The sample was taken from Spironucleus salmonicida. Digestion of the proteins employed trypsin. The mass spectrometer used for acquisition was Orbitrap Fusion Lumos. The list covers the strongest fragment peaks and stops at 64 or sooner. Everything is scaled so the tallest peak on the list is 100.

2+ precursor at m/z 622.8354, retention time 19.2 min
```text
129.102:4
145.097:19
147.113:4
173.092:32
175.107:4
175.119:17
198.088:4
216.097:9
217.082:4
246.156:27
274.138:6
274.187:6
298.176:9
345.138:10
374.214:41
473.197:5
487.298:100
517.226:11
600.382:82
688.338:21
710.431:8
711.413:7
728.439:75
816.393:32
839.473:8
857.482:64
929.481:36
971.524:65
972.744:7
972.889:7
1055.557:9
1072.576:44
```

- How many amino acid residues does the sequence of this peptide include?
  Its length is 11 residues.

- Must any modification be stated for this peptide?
  None to report.

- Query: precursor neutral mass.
  1243.656 Da, i.e. (m/z − 1.00728) × 2.

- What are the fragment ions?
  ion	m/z
y1+ +R	175.119
y2+ +A	246.156
y3+ +Q	374.214
y4+ +L	487.298
y5+ +I	600.382
y6+ +Q	728.439
y7+ +E	857.482
y8+ +N	971.524
y9+ +T	1072.576
b2+ +TA	173.092
b3+ +T	274.138
b5+ +NE	517.226
y6-NH3+	711.413
y7-H2O+	839.473
a2+	145.097
int TN-H2O	198.088
int TN	216.097
int TNE	345.138
int TNEQ	473.197

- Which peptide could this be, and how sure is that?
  {"TATNEQILQAR": "99%"}